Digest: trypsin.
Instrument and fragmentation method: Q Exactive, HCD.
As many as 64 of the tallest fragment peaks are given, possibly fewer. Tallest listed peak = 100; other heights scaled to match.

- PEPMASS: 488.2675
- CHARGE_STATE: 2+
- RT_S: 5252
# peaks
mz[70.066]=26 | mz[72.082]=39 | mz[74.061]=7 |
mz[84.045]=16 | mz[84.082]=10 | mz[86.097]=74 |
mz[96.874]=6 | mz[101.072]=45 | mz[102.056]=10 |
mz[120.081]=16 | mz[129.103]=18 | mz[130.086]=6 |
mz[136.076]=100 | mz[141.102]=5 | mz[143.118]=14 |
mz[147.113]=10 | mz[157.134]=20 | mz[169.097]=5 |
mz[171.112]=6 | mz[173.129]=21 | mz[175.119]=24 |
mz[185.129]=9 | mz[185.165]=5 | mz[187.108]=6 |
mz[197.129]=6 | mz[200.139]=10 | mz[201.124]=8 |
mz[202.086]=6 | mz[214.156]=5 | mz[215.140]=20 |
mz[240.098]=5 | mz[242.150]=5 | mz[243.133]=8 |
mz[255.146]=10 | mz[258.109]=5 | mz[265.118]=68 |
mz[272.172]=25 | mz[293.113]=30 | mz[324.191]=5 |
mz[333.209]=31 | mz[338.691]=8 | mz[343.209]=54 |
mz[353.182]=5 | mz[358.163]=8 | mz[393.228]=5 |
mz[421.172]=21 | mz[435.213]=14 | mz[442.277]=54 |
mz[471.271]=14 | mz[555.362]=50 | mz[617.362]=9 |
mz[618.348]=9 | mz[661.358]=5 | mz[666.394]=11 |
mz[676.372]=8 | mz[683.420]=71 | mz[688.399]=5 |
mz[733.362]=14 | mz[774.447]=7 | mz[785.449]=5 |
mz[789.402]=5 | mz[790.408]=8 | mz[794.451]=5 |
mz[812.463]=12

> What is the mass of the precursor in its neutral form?
Computed: 974.520 Da. Method: (m/z − 1.00728) × 2.

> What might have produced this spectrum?
YEQLVAPR
Conf.: 0.99
Competing matches: n/a

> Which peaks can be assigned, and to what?
imm P = 70.066, imm V = 72.082, imm E-18 = 84.045, imm L/I = 86.097, imm Q = 101.072, imm E = 102.056, imm Y = 136.076, int(AP-28) = 141.102, int(VA-28) = 143.118, int(AP) = 169.097, int(VA) = 171.112, y1 = 175.119, int(QL-28) = 214.156, int(EQ-18) = 240.098, int(QL) = 242.150, y2-17 = 255.146, int(EQ) = 258.109, a2 = 265.118, y2 = 272.172, b2 = 293.113, y3 = 343.209, b3 = 421.172, y4 = 442.277, y5 = 555.362, y6-17 = 666.394, y6 = 683.420, y7-18 = 794.451, y7 = 812.463

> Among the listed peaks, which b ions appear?
b2 and b3.